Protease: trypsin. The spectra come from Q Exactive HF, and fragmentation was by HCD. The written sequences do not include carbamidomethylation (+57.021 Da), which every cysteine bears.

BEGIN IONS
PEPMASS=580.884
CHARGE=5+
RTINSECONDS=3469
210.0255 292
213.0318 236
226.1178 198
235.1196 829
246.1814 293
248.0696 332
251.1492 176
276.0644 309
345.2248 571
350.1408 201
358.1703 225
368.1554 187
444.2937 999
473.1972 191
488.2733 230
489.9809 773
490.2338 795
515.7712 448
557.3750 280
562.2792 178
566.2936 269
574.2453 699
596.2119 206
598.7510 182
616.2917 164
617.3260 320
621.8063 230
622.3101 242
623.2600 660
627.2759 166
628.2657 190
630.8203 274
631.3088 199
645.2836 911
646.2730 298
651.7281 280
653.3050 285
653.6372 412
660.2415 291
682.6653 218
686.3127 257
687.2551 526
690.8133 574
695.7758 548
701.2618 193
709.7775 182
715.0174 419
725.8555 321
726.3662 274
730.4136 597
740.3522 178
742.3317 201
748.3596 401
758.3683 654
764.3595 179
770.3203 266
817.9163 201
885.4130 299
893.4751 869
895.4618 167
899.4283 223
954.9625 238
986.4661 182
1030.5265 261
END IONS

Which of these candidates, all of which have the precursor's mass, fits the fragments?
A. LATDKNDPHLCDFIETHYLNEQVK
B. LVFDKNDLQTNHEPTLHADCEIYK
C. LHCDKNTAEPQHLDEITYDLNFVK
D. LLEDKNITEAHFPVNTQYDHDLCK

A, sequence LATDKNDPHLCDFIETHYLNEQVK.

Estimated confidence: 0.99
Matched peaks: 246.1814 y2, 358.1703 internal-DKN, 368.1554 internal-ETH, 473.1972 internal-DKND, 515.7712 y8 2+, 566.2936 y9 2+, 617.3260 y5, 621.8063 y10-H2O 2+, 622.3101 y10-NH3 2+, 623.2600 internal-PHLCD, 630.8203 y10 2+, 682.6653 y16 3+, 690.8133 b12 2+, 715.0174 y17 3+, 725.8555 precursor 4+, 730.4136 y6, 740.3522 b7-H2O, 758.3683 b7, 885.4130 b15 2+, 893.4751 y7, 954.9625 y15 2+, 1030.5265 y8